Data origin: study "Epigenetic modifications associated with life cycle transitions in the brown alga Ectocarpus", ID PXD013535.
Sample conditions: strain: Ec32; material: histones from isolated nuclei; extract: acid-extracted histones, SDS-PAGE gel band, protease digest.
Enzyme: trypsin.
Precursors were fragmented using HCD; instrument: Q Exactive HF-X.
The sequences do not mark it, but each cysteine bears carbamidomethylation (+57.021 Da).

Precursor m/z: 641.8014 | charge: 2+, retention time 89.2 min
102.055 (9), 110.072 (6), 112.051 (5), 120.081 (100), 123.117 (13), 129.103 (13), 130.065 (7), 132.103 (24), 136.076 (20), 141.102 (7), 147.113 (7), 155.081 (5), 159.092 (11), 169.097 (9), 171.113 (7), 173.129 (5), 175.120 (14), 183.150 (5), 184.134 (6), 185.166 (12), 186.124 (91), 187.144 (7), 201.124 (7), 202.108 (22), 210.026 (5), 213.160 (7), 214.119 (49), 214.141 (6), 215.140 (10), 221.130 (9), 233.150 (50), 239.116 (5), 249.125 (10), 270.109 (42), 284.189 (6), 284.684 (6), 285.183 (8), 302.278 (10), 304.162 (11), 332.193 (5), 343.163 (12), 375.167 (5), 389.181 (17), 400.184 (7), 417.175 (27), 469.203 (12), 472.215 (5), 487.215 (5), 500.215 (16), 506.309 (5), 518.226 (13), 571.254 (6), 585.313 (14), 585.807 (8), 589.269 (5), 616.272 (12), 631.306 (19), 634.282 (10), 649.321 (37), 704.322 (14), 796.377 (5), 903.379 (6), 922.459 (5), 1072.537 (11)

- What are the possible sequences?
  NVEGSFPGDFTL
Certainty: confident

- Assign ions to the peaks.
  120.081 -> F immonium, 186.124 -> a_2, 233.150 -> y_2, 214.119 -> b_2, 270.109 -> internal-PGD, 649.321 -> y_6, 417.175 -> internal-FPGD, 132.103 -> y_1, 631.306 -> y_6-18, 389.181 -> internal-GSFP, 518.226 -> internal-PGDFT, 616.272 -> b_6-18, 343.163 -> b_3, 469.203 -> b_5-18, 215.140 -> y_2-18, 634.282 -> b_6, 249.125 -> internal-FT, 221.130 -> internal-FT-28, 102.055 -> E immonium, 400.184 -> b_4, 903.379 -> b_9, 487.215 -> b_5, 155.081 -> internal-PG

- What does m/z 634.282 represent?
  The m/z 634.282 peak is b_6, meaning the first 6 residues (NVEGSF), charge 1+.

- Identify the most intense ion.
  That peak, m/z 120.081, is F immonium: the immonium ion of phenylalanine.

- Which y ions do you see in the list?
  y1, y2 and y6.

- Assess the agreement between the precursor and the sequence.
  Error in ppm: +0.4 (calculated m/z 641.8011).